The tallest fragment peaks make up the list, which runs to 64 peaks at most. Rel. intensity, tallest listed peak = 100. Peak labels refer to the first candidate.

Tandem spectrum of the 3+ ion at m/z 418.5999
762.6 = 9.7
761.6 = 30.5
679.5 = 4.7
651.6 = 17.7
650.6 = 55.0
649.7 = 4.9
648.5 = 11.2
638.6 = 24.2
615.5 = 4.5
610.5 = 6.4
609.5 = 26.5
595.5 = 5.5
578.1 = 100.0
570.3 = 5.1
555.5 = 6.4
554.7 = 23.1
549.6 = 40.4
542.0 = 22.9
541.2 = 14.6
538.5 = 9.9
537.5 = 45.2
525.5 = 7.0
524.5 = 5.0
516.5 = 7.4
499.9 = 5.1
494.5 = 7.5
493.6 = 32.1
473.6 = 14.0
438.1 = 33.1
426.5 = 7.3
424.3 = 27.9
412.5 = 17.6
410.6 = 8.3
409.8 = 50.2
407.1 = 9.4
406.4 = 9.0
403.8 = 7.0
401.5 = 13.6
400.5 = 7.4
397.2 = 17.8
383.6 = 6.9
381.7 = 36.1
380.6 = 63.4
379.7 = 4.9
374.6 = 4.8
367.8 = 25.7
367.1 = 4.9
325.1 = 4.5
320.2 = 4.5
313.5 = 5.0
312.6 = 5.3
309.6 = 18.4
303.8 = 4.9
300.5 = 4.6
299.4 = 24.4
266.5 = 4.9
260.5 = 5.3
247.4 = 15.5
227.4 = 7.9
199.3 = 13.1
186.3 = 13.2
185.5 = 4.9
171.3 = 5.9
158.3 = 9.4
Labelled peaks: y3 +VGK(+6) at 309.6, y4 +A at 380.6, y5 +L at 493.6, y5++ at 247.4, y10++ at 549.6, y11++ +G at 578.1, b6 at 648.5, b6++ at 325.1, b7 +L at 761.6, b8++ +L at 438.1, b9++ +A at 473.6, y5 isotope at 494.5, b6 isotope at 649.7, b7 isotope at 762.6
Candidate: VGVK(+6)EELLAVGK(+6) (firm)
Modified residues: a heavy SILAC label on K4 and a heavy SILAC label on K12; Chemical formula: C44[13C]12H100N14O17; Mass error: -1.2 ppm; Bonds covered: 6 of 11; Source protein: Proliferation marker protein Ki-67 (MKI67, P46013); Protein's organism: Homo sapiens; Observed mass: 1252.778 Da; Residues whose order the peaks leave open: V3-E6, V10-K12

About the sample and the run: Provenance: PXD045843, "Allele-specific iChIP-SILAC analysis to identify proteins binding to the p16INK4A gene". This one is from Homo sapiens. The sample: strain: HCT116; material: cells; treatment: anti-FLAG immunoprecipitation (iChIP of p16INK4A locus). Peptides were produced with trypsin as the protease. These are CID spectra acquired on LTQ Orbitrap Velos. Fragment masses are of low resolution, good to about 0.5 m/z.